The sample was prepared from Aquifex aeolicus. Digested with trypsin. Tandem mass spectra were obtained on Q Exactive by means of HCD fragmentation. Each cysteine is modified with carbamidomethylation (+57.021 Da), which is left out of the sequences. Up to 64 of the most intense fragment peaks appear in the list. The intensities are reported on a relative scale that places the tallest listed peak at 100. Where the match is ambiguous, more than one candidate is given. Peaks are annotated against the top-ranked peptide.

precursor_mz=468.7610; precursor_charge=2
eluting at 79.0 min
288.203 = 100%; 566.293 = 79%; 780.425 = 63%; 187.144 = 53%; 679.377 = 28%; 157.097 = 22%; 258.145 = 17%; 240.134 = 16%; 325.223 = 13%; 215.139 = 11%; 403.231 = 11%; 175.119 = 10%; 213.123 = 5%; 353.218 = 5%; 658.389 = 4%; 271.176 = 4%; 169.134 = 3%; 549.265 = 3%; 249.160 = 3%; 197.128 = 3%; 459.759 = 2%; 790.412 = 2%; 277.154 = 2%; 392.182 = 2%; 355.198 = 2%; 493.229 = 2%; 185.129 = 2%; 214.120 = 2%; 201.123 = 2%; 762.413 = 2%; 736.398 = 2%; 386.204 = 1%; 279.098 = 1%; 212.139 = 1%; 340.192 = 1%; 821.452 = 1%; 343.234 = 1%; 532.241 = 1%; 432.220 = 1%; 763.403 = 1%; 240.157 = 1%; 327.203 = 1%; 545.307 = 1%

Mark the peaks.
175.119 is y(1) +R, 288.203 is y(2) +I, 403.231 is y(3) +D, 566.293 is y(4) +Y, 679.377 is y(5) +I, 340.192 is y(5)++, 780.425 is y(6) +T, 157.097 is b(2) +GV, 258.145 is b(3) +T, 271.176 is y(2)-NH3, 386.204 is y(3)-NH3, 549.265 is y(4)-NH3, 763.403 is y(6)-NH3, 240.134 is b(3)-H2O, 353.218 is b(4)-H2O, 459.759 is precursor-H2O++, 187.144 is internal TI-CO, 197.128 is internal TI-H2O, 201.123 is internal VT, 215.139 is internal TI, 279.098 is internal YD, 392.182 is internal IYD, 493.229 is internal TIYD

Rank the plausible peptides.
#1 GVTIYDIR, firm, 99%
Another precursor seems to contribute: IYLLAEGR/2 at m/z 467.77, with 277.154 is b(2), 432.220 is y(4), 545.307 is y(5), 658.389 is y(6), 821.452 is y(7)